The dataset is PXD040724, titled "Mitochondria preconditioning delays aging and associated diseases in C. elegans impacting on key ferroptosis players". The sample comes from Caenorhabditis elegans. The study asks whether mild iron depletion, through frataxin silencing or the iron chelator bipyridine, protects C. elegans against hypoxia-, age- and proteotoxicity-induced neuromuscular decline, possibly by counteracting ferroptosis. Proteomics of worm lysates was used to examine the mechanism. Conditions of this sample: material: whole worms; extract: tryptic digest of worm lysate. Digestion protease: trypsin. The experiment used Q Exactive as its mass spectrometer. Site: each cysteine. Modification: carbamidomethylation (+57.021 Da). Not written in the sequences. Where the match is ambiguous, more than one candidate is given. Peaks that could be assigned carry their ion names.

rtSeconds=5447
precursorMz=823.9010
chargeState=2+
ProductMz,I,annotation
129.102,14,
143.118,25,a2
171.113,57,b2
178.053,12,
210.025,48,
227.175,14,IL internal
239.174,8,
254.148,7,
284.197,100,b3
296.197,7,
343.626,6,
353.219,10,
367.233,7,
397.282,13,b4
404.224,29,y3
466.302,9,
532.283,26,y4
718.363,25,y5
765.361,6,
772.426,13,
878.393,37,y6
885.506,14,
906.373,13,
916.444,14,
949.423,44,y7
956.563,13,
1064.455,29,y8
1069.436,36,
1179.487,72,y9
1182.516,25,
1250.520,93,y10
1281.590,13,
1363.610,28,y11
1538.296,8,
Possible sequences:
  AVILADDACWQTQR [0.99]
Monoisotopic mass: 1645.7882 Da
Error: -0.5 ppm
Explained intensity: 68%
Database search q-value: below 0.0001
From protein: Prion-like-(Q/N-rich)-domain-bearing protein (CELE_Y43F8B.1, B7FAR9)
Residues the ladder does not order: A1-V2, T12-R14